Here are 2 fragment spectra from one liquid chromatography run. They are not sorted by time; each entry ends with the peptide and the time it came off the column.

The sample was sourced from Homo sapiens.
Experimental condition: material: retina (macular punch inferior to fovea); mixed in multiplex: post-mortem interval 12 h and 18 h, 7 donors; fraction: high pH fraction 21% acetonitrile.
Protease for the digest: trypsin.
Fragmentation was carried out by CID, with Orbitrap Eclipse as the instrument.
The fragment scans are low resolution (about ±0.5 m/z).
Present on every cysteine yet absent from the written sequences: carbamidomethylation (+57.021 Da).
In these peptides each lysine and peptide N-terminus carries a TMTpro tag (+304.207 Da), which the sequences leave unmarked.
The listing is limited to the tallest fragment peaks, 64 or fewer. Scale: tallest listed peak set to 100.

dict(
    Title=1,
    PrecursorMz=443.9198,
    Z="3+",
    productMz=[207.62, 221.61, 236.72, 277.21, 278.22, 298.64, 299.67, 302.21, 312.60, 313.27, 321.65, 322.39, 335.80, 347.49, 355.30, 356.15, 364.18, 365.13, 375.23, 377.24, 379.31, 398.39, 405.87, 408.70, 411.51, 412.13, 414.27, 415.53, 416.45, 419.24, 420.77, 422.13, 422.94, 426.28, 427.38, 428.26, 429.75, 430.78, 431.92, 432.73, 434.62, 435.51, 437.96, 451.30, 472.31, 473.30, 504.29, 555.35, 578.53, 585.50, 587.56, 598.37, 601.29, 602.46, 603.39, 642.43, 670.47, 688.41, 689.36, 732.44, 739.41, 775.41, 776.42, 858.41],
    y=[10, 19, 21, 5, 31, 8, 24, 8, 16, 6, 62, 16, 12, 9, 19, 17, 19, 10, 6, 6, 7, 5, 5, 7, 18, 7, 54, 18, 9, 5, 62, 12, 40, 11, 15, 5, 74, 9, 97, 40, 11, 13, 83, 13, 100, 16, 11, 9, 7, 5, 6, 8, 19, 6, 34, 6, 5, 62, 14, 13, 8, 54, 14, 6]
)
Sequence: HLSSEPLSR (0.99)
Peaks accounted for:
b1^2 221.61
y4^2 236.72
b2^2 278.22
b3^2 321.65
y3 375.23
y7-H2O^2 379.31
a1 414.27
b5-H2O^2 420.77
b5^2 429.75
precursor-H2O^3 437.96
y4 472.31
y4+i 473.30
b2 555.35
b8^2 578.53
y5 601.29
y5+i 602.46
b3 642.43
y6-H2O 670.47
y6 688.41
y6+i 689.36
y7 775.41
y7+i 776.42
b5 858.41
Retention time: 27.4 min

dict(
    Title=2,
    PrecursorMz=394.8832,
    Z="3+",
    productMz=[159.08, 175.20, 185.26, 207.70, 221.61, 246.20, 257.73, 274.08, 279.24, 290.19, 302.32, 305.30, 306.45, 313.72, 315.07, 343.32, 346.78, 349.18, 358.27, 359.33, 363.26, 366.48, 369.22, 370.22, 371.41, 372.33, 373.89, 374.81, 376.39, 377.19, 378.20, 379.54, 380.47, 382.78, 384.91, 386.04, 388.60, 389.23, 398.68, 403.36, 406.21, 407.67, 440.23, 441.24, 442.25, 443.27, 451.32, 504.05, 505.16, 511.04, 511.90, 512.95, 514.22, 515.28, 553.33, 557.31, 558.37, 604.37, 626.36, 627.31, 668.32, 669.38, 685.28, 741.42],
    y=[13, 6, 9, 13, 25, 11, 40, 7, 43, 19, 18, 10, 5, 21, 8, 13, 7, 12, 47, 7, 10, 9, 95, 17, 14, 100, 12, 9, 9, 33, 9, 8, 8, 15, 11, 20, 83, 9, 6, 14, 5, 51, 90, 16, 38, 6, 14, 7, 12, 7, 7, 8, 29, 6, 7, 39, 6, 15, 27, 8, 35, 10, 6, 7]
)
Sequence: HDWAPPR (0.95)
Peaks accounted for:
immonium W 159.08
y1 175.20
y3^2 185.26
b1^2 221.61
b2^2 279.24
y5^2 313.72
y3 369.22
y3+i 370.22
b3^2 372.33
b4-H2O^2 398.68
b4^2 407.67
y4 440.23
y4+i 441.24
b1 442.25
b1+i 443.27
b2 557.31
b2+i 558.37
y5 626.36
y5+i 627.31
y6 741.42
Retention time: 28.0 min